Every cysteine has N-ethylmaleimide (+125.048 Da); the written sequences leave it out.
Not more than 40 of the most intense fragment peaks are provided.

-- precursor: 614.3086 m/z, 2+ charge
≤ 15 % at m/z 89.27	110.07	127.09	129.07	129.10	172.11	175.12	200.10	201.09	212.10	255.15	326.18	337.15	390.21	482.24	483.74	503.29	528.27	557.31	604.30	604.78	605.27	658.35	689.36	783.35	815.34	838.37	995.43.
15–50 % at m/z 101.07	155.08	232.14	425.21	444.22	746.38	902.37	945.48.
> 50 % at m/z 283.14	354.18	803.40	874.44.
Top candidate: (+26)-AGQAAGGGELSQR, 90%
Modified residues: an acetaldehyde adduct on the N-terminus
Monoisotopic mass: 1226.6004 Da
Mass error: +1.9 ppm
Matched intensity: 76%
Bonds covered: 9 of 12
From protein: Dymeclin (CG8230, Q7KNA0)
Location: 292-304
Species: Drosophila melanogaster
Observed mass: 1226.603 Da
Order not shown by the fragments: A1-G2, G8-E9, S11-Q12
Peaks accounted for:
175.12 y1
390.21 y3
503.29 y4
689.36 y6
746.38 y7
803.40 y8
874.44 y9
945.48 y10
155.08 b2
283.14 b3
354.18 b4
425.21 b5
482.24 b6
528.27 y11-H2O²⁺
337.15 b4-NH3
127.09 a2
255.15 a3
326.18 a4
129.07 internal-AG
172.11 internal-QA-CO
200.10 internal-QA
101.07 immonium Q

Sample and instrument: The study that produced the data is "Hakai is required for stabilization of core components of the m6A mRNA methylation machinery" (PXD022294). The sample under study is from Drosophila melanogaster. Sample conditions: strain: S2R+; material: cells; silac mix: Hakai knockdown (heavy) vs lacZ control knockdown (light), forward. Protease used: trypsin. The mass spectrometer used was Q Exactive Plus, with HCD as the fragmentation method.